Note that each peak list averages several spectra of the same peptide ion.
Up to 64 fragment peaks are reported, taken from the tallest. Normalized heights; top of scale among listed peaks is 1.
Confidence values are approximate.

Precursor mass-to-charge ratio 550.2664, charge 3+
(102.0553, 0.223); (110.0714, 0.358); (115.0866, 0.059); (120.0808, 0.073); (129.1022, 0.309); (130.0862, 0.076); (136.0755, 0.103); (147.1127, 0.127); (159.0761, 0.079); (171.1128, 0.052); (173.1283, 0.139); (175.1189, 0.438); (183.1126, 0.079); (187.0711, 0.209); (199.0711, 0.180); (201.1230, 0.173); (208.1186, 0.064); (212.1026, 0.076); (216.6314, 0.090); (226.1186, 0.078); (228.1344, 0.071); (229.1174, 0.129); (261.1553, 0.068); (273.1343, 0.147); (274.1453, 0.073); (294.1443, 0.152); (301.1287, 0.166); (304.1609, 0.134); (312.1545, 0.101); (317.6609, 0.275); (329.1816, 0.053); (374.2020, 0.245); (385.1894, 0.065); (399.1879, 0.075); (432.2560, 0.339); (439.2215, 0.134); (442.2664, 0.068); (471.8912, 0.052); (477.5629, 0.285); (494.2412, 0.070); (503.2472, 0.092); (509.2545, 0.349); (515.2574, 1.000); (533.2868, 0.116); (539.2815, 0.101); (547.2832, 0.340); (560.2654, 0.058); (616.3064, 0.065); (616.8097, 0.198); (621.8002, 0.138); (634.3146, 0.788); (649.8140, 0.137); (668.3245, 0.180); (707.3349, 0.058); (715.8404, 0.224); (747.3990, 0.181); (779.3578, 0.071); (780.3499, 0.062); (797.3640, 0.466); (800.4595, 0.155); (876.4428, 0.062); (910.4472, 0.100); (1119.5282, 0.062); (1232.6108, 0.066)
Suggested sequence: LDM[+57.0215]LNEELSDKER
P(correct): 65%
Close rivals: [+57.0215]-LDMLNEELSDKER 35%
Source protein: Chaperone protein ClpB (clpB, P63284); Protein positions: 441-453; Protein's organism: Escherichia coli
Peak labels for the first candidate:
| m/z | ion |
|---|---|
| 634.3146 | y5 |
| 175.1189 | y1 |
| 547.2832 | y4 |
| 432.2560 | y3 |
| 317.6609 | y5++ |
| 374.2020 | y6++ |
| 102.0553 | immonium E |
| 616.8097 | y10++ |
| 747.3990 | y6 |
| 201.1230 | a2 |
| 304.1609 | y2 |
| 229.1174 | b2 |
| 503.2472 | y8++ |
| 216.6314 | y3++ |
| 274.1453 | y4++ |
| 494.2412 | y8-H2O++ |
| 1232.6108 | y10 |
| 616.3064 | y5-H2O |
| 208.1186 | y3-NH3++ |
| 1119.5282 | y9 |
| 876.4428 | y7 |
| 560.2654 | y9++ |

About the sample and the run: The origin of the sample is Escherichia coli. Precursor fragmentation: HCD.